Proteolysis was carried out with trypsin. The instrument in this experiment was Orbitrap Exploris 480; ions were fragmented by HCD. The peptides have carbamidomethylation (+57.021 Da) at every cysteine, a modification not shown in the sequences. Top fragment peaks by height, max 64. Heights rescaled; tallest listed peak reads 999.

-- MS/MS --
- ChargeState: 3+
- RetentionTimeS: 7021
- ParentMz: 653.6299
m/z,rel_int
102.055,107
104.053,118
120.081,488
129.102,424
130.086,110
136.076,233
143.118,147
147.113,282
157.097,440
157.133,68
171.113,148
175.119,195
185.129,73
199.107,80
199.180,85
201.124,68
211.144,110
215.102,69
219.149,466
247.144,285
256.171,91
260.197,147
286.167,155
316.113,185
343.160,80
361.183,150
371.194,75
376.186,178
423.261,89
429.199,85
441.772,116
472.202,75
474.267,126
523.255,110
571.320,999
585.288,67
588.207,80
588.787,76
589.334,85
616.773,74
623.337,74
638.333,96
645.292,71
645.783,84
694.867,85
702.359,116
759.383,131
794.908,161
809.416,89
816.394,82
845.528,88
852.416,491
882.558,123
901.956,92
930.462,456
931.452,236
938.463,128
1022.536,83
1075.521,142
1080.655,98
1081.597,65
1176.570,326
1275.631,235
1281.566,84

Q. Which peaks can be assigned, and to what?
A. 102.055 [imm E], 104.053 [imm M], 120.081 [imm F], 175.119 [y1], 219.149 [a2], 247.144 [b2], 361.183 [y3], 376.186 [b3], 474.267 [y4], 523.255 [b4], 571.320 [y5], 616.773 [y11^2+], 702.359 [y6]

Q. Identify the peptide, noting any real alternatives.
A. {"FVEFFGPGM(+15.99)DNMPLADR": 0.98}
Probably co-isolated: VGVDAEIVTHEWAEYLK [z=3] - 147.113 [y1], 157.097 [b2], 260.197 [y2], 371.194 [b4], 423.261 [y3], 623.337 [y5], 809.416 [y6], 938.463 [y7], 1075.521 [y8], 1176.570 [y9], 1275.631 [y10]